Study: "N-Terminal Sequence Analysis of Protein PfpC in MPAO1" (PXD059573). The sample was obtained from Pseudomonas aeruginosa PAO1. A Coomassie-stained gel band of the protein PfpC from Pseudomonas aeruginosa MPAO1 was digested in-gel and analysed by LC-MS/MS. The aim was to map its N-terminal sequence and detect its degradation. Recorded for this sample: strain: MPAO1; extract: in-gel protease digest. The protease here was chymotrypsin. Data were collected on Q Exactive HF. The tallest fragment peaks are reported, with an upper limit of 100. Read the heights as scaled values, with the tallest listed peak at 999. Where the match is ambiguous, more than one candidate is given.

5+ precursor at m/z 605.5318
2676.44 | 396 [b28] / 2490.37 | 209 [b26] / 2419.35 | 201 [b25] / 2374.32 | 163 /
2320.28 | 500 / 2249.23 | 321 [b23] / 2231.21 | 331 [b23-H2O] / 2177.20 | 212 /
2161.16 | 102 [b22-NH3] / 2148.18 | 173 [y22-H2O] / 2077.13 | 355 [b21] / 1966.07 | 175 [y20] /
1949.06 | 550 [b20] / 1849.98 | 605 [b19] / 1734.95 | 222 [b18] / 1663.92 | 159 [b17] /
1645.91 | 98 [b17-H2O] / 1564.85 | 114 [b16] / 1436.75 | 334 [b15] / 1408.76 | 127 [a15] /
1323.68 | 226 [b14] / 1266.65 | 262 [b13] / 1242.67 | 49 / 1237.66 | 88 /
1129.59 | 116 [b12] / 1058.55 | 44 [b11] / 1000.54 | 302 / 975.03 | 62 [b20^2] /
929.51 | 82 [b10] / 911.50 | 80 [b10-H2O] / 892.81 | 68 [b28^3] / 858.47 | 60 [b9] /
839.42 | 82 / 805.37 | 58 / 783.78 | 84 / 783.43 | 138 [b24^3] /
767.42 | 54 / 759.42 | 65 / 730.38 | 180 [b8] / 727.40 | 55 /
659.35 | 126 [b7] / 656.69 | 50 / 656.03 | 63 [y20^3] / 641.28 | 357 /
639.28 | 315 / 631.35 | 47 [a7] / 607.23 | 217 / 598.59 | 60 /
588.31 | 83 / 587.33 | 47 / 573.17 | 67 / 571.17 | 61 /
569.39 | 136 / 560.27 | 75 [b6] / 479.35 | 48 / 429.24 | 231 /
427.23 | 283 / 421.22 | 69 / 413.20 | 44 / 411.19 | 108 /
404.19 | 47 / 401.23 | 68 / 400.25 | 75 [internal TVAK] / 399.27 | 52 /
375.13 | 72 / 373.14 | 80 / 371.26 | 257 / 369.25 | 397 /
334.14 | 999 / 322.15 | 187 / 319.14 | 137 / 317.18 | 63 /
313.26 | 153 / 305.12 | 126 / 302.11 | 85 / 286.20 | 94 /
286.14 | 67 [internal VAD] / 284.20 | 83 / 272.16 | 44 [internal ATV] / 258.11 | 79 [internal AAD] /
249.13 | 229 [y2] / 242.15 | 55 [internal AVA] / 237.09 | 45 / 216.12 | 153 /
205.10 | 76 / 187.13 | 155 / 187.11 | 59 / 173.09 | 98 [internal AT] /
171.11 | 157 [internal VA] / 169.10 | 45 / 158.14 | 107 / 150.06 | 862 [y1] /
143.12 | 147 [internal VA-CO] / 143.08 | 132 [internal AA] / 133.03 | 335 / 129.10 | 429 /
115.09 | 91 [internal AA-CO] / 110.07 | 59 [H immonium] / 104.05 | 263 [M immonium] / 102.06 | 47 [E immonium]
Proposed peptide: RSGSATVAKAEAHGLKVADVKTAVAAADVVM
Reliability: 99%
Molecular formula: C129H223N39O42S | Error: -0.2 ppm | Matched intensity: 51% | Bonds covered: 23 of 30 | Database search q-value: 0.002 | Protein: Ketol-acid reductoisomerase (NADP(+)) (ilvC, Q9HVA2) | Residues: 47-77 | Taxon: Pseudomonas aeruginosa | Termini: one end was not made by the enzyme | Stretches of unproven order: R1-T6, T22-A23, A27-D28